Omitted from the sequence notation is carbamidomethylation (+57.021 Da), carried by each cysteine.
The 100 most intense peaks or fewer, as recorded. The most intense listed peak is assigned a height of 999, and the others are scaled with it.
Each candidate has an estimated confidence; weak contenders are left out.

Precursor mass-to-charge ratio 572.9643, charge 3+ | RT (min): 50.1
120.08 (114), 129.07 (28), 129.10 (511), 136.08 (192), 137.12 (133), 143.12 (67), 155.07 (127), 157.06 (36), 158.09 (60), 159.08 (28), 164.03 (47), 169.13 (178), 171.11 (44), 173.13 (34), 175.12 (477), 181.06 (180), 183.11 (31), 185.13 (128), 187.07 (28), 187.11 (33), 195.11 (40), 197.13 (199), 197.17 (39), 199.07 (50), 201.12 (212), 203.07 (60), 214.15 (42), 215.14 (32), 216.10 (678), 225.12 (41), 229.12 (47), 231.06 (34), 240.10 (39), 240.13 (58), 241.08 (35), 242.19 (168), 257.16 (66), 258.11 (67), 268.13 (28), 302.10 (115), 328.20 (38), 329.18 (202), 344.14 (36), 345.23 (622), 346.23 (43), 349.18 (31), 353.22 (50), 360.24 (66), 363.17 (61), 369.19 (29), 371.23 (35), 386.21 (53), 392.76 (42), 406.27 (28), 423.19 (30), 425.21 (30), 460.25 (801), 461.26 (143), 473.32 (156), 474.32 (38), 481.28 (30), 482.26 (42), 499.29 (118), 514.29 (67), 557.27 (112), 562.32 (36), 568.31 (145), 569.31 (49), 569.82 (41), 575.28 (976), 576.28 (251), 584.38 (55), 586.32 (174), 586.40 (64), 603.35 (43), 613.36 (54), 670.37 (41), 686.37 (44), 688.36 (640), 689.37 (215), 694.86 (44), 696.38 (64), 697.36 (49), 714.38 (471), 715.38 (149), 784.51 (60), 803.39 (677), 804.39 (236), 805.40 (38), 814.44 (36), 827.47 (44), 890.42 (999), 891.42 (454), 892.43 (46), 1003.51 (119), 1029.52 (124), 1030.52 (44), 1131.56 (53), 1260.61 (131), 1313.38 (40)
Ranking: {"SQLKEQISDIDDAVR": "almost certain"}
Modified residues: none | Error: +1.2 ppm | Observed mass: 1715.871 Da
Peaks accounted for: 890.42: y8 | 575.28: y5 | 460.25: y4 | 216.10: b2 | 803.39: y7 | 688.36: y6 | 345.23: y3 | 175.12: y1 | 714.38: b6 | 891.42: y8 13C | 576.28: y5 13C | 804.39: y7 13C | 689.37: y6 13C | 201.12: IS internal | 329.18: b3 | 586.32: b5 | 242.19: LK internal | 715.38: b6 13C | 568.31: b5-H2O | 461.26: y4 13C | 1260.61: y11 | 1029.52: b9 | 1003.51: y9 | 499.29: QLKE internal | 302.10: DDA internal | 557.27: y5-H2O | 258.11: EQ internal | 143.12: AV-CO internal | 257.16: y2-NH3 | 696.38: b6-H2O | 203.07: SD internal | 158.09: y1-NH3 | 1131.56: y10 | 386.21: KEQ internal | 353.22: LKE-H2O internal | 199.07: b2-NH3 | 569.31: b5-H2O 13C | 697.36: b6-NH3 | 229.12: DI internal | 892.43: y8 13C2 | 1030.52: b9 13C | 827.47: b7 | 171.11: AV internal | 694.86: y12++ | 346.23: y3 13C | 240.10: EQ-H2O internal | 328.20: y3-NH3 | 805.40: y7 13C2 | 344.14: DID internal | 371.23: LKE internal | 231.06: DD internal | 173.13: IS-CO internal | 349.18: b6-NH3++ | 183.11: IS-H2O internal | 187.07: DA internal | 159.08: DA-CO internal

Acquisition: The origin of the sample is Homo sapiens. Experimental condition: material: cultured colon cancer cells; method: Q Exactive LC-MS/MS. Fragmented by HCD.